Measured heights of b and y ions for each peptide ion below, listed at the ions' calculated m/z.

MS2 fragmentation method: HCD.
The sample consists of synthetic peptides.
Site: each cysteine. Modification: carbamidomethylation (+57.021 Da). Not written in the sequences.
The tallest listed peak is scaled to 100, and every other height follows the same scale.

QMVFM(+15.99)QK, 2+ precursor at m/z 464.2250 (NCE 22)
147.11; I=18 [y1+],
260.11; I=15 [b2+],
275.17; I=11 [y2+],
285.14; I=7 [y4++],
334.68; I=46 [y5++],
359.17; I=7 [b3+],
400.20; I=2 [y6++],
422.21; I=45 [y3+],
569.28; I=100 [y4+],
668.34; I=55 [y5+],
799.38; I=5 [y6+]

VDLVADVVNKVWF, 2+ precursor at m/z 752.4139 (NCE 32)
166.09; I=15 [y1+],
215.10; I=43 [b2+],
328.19; I=100 [b3+],
352.17; I=24 [y2+],
427.26; I=18 [b4+],
451.23; I=1 [y3+],
498.29; I=9 [b5+],
539.29; I=4 [y9++],
579.33; I=7 [y4+],
613.32; I=25 [b6+],
669.87; I=1 [b12++],
693.37; I=7 [y5+],
712.39; I=23 [b7+],
792.44; I=5 [y6+],
811.46; I=9 [b8+],
891.51; I=2 [y7+],
925.50; I=3 [b9+],
1006.54; I=2 [y8+],
1053.59; I=7 [b10+],
1077.57; I=5 [y9+],
1152.66; I=28 [b11+]

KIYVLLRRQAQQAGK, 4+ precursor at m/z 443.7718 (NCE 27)
147.11; I=3 [y1+],
204.13; I=2 [y2+],
242.19; I=1 [b2+],
456.61; I=2 [y12+++],
499.97; I=3 [b12+++],
510.97; I=73 [y13+++],
523.65; I=4 [b13+++],
542.66; I=11 [b14+++],
548.66; I=100 [y14+++],
684.42; I=2 [y12++],
765.95; I=1 [y13++]